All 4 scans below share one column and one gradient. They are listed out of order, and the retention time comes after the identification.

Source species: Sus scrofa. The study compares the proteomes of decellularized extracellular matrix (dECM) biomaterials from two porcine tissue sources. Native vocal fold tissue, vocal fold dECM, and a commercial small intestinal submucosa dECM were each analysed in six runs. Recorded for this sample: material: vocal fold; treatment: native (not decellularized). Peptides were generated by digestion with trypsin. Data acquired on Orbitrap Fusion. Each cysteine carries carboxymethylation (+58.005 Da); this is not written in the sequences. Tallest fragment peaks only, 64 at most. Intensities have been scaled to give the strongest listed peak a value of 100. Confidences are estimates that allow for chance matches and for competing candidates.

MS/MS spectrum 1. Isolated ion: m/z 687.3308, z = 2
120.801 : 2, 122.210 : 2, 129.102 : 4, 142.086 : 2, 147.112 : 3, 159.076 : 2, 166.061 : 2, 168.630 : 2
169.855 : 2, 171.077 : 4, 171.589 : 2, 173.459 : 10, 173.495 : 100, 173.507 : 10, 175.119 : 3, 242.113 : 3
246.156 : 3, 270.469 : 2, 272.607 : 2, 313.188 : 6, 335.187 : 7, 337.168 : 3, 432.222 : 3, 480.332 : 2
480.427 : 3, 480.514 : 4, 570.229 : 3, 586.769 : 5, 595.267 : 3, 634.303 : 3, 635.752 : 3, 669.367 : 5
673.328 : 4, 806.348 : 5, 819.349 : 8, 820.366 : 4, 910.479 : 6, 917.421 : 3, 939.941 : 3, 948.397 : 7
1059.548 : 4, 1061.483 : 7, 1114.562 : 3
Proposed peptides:
1) LAQLEEEEGEAR - near certain, 99%
Peak labels: 819.349 -> y7, 948.397 -> y8, 1061.483 -> y9, 313.188 -> b3, 432.222 -> y4, 175.119 -> y1, 246.156 -> y2, 595.267 -> y10^2
Elution time: 30.3 minutes

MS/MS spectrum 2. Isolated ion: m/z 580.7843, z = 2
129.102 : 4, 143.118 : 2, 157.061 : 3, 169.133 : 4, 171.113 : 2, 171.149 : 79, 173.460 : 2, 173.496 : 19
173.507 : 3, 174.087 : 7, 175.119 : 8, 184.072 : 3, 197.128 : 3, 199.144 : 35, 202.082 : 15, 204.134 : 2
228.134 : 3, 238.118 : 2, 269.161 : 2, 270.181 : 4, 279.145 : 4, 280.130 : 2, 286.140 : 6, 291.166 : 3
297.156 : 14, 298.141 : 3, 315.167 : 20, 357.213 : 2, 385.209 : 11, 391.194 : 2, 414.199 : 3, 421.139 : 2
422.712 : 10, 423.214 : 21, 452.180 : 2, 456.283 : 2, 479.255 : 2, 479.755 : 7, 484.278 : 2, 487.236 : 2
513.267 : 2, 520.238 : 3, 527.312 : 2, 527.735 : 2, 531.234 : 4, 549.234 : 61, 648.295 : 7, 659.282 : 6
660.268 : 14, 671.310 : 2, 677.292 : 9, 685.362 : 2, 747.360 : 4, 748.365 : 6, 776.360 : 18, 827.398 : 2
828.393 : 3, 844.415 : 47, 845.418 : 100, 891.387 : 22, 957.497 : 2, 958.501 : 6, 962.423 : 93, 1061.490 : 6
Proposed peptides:
1) VVADVQPCSGK - near certain, 99%
Peak labels: 962.423 -> y9, 171.149 -> a2, 549.234 -> y5, 199.144 -> b2, 891.387 -> y8, 776.360 -> y7, 660.268 -> y6-NH3, 385.209 -> b4, 677.292 -> y6, 286.140 -> internal VAD, 659.282 -> y6-H2O, 1061.490 -> y10, 270.181 -> b3, 129.102 -> y1-H2O, 291.166 -> y3, 414.199 -> internal ADVQ, 228.134 -> internal VQ, 357.213 -> a4, 484.278 -> b5, 456.283 -> a5, 452.180 -> y4, 143.118 -> internal VA-CO, 171.113 -> internal VA, 204.134 -> y2
Probably mixed in: NSLPVQETDR [z=2] - 175.119 -> y1, 202.082 -> b2, 315.167 -> b3, 391.194 -> y3, 520.238 -> y4, 648.295 -> y5, 747.360 -> y6, 844.415 -> y7, 957.497 -> y8
Elution time: 23.1 minutes

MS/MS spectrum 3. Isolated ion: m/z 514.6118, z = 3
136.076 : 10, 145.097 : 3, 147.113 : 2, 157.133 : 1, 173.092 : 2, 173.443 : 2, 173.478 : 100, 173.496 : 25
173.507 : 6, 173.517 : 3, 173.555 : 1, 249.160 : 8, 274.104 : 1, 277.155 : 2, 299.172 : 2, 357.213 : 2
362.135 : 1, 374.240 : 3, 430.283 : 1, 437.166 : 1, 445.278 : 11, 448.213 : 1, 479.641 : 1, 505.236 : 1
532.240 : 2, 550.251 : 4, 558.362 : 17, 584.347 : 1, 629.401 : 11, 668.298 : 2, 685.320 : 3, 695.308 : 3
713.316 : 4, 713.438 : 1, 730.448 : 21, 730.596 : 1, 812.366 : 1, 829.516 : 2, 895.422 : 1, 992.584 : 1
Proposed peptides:
1) YLGSEYVTAIANLK - near certain, 99%
Peak labels: 730.448 -> y7, 558.362 -> y5, 629.401 -> y6, 445.278 -> y4, 136.076 -> imm. Y, 249.160 -> a2, 713.316 -> b6, 550.251 -> b5, 374.240 -> y3, 695.308 -> b6-H2O, 685.320 -> a6, 532.240 -> b5-H2O, 829.516 -> y8, 277.155 -> b2, 299.172 -> internal IAN, 357.213 -> y3-NH3, 147.113 -> y1, 437.166 -> internal GSEY, 895.422 -> b8-H2O, 992.584 -> y9, 274.104 -> internal GSE
Elution time: 102.0 minutes

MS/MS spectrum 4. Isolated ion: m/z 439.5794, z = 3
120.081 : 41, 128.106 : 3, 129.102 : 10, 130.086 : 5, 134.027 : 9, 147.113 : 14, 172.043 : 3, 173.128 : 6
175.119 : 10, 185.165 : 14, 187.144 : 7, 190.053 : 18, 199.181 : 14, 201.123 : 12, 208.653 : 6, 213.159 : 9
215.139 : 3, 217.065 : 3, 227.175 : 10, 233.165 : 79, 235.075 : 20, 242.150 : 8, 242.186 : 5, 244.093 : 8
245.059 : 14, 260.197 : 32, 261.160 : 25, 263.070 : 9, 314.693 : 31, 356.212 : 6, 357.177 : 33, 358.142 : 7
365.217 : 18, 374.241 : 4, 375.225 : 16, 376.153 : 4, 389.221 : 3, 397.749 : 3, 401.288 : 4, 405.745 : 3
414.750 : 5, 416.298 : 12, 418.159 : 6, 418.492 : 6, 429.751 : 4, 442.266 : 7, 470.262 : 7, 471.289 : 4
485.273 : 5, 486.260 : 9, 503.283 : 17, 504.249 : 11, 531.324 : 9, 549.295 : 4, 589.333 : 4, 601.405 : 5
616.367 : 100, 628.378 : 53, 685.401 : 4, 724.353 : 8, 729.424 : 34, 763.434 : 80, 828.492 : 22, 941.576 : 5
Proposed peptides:
1) CTLLVTPDLKR - near certain, 99%
Peak labels: 628.378 -> y5, 729.424 -> y6, 314.693 -> y5^2, 828.492 -> y7, 235.075 -> a2, 365.217 -> y6^2, 245.059 -> b2-H2O, 416.298 -> y3, 175.119 -> y1, 263.070 -> b2, 531.324 -> y4, 134.027 -> a1, 358.142 -> b3-H2O, 208.653 -> y3^2, 356.212 -> y6-H2O^2, 414.750 -> y7^2, 941.576 -> y8, 471.289 -> y8^2, 376.153 -> b3, 405.745 -> y7-H2O^2
Elution time: 60.7 minutes